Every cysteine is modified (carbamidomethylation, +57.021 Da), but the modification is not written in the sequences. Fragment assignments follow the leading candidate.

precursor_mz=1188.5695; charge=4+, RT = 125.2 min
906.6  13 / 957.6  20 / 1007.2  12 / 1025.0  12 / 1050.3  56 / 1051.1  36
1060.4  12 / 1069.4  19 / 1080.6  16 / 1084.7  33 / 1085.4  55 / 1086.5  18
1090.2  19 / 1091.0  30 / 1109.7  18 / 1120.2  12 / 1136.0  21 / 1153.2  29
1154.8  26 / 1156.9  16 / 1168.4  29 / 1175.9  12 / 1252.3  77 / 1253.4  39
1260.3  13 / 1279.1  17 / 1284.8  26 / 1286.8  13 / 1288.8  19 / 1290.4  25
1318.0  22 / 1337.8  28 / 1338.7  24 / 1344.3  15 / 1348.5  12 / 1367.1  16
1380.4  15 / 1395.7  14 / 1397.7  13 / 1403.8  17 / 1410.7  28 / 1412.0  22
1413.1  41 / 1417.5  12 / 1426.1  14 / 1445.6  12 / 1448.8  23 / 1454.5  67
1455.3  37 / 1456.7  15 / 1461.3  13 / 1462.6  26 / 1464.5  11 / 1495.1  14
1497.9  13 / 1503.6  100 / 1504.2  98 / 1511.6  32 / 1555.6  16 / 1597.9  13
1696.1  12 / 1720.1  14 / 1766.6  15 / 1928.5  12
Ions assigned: 1069.4 -> y8, 1050.3 -> b18^2, 1348.5 -> b23^2, 1413.1 -> b24^2 +K, 1461.3 -> b25^2 +P, 1555.6 -> b27^2 +MG, 1153.2 -> b30^3 +IFS, 1454.5 -> b37^3, 1503.6 -> b38^3 +F, 1403.8 -> b24-H2O^2 or y35^3
ID: KEGIDWEFIDFGMDLAACIELIEKPMGIFSILEEECMFPK
Confidence in the match: 0.75
Next best: none close
Neutral mass: 4750.249 Da

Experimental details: Protein cleavage by trypsin. MS/MS fragmentation: CID. Fragment masses are of low resolution, good to about 0.5 m/z.